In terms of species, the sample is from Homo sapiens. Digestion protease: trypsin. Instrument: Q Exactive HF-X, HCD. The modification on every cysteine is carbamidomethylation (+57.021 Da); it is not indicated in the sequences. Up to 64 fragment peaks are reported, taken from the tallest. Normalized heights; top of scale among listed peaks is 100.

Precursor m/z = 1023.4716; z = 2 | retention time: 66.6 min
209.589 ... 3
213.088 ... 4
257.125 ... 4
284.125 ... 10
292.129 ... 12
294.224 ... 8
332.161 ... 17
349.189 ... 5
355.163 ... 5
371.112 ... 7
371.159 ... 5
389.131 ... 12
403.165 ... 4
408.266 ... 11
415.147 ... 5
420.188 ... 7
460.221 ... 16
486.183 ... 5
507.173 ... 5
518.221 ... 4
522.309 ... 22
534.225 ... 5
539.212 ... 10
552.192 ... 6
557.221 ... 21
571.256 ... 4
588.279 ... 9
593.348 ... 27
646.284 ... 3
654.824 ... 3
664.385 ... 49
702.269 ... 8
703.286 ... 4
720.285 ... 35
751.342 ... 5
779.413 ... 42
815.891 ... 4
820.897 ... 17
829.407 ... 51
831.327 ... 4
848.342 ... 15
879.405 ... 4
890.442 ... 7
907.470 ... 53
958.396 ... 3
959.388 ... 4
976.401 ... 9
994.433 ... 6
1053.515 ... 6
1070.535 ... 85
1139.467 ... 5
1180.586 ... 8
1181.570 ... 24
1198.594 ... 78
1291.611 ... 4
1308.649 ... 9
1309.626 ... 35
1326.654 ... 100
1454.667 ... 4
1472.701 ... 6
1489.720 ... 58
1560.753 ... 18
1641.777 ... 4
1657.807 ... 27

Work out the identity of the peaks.
mz,ion
294.224,y_2+
408.266,y_3+
522.309,y_4+
593.348,y_5+
664.385,y_6+
779.413,y_7+
907.470,y_8+
1070.535,y_9+
1198.594,y_10+
1326.654,y_11+
1489.720,y_12+
1560.753,y_13+
1657.807,y_14+
829.407,y_14++
389.131,b_4+
486.183,b_5+
557.221,b_6+
720.285,b_7+
848.342,b_8+
976.401,b_9+
1139.467,b_10+
890.442,y_8-NH3+
1053.515,y_9-NH3+
1180.586,y_10-H2O+
1181.570,y_10-NH3+
1308.649,y_11-H2O+
1309.626,y_11-NH3+
654.824,y_11-H2O++
1472.701,y_12-NH3+
820.897,y_14-NH3++
539.212,b_6-H2O+
702.269,b_7-H2O+
958.396,b_9-H2O+
213.088,internal DP
257.125,internal QQ
284.125,internal DPA
292.129,internal YQ
332.161,internal PAY
371.159,internal SDPA
420.188,internal YQQ
460.221,internal PAYQ
588.279,internal PAYQQ
751.342,internal PAYQQY

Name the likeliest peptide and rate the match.
GESDPAYQQYQDAANNLR(+6.02)
Certainty: confident

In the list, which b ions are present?
b4, b5, b6, b7, b8, b9 and b10.

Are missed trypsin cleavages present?
There are none.

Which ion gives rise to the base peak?
The m/z 1326.654 peak is y_11+, meaning the last 11 residues (QQYQDAANNLR), charge 1+.

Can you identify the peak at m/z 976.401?
m/z 976.401 is due to b_9+, that is, the first 9 residues (GESDPAYQQ), charge 1+.